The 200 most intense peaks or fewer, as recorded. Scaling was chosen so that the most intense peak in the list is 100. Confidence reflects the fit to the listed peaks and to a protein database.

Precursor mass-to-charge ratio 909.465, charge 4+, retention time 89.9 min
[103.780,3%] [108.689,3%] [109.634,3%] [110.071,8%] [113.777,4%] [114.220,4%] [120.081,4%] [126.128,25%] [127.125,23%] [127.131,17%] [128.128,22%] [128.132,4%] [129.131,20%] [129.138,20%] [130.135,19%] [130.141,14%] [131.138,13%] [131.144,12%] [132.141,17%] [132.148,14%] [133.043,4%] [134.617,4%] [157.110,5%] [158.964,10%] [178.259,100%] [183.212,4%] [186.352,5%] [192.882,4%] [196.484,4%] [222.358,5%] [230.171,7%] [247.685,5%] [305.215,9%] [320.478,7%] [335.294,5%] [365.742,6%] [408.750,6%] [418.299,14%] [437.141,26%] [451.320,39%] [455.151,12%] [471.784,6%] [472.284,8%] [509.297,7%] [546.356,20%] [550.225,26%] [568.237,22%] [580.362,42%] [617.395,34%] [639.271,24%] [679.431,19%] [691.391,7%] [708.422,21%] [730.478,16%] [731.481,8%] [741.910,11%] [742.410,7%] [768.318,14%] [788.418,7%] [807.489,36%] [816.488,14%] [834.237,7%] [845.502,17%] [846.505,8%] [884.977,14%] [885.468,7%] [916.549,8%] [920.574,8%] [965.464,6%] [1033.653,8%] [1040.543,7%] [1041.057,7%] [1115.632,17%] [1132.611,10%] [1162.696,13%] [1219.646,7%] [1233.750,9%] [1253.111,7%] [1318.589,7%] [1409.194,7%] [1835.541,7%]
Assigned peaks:
451.320	y1 +K(tmtpro)
580.362	y2 +E
679.431	y3 +V
816.488	y4 +H
408.750	y4(2+)
1115.632	y7 +GLE
741.910	y10(2+) +HMV
418.299	b1 +(tmtpro)-I
546.356	b2 +Q
617.395	b3 +A
730.478	b4 +I
845.502	b5 +D
916.549	b6 +A
1132.611	b8 +TD
1219.646	b9 +S
110.071	immonium H
133.043	immonium C(cam)
305.215	tag ion
126.128	tag reporter
127.125	tag reporter
127.131	tag reporter
128.128	tag reporter
128.132	tag reporter
129.131	tag reporter
129.138	tag reporter
130.135	tag reporter
130.141	tag reporter
131.138	tag reporter
131.144	tag reporter
132.141	tag reporter
132.148	tag reporter
731.481	b4 M+1
742.410	y10(2+) M+1
846.505	b5 M+1
Best match: (tmtpro)-IQAIDATDSC(cam)IM(ox)DIGLDHMVGLEHVEK(tmtpro)
Reliability: 80%
Other candidates: (tmtpro)-IQAIDATDSC(cam)IMDIGLDHM(ox)VGLEHVEK(tmtpro) - 20%
The peaks do not settle the modification site.
Protein: ATP synthase subunit s, mitochondrial (Dmac2l, Q9CRA7) | Position in protein: 87-113 | Species: Mus musculus | Precursor neutral mass: 3633.831 Da

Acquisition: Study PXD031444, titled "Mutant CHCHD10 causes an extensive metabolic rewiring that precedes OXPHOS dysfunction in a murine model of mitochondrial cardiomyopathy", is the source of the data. The sample material stems from Mus musculus. Sample conditions: material: heart. Proteolysis: trypsin. Instrument: Orbitrap Fusion Lumos, HCD.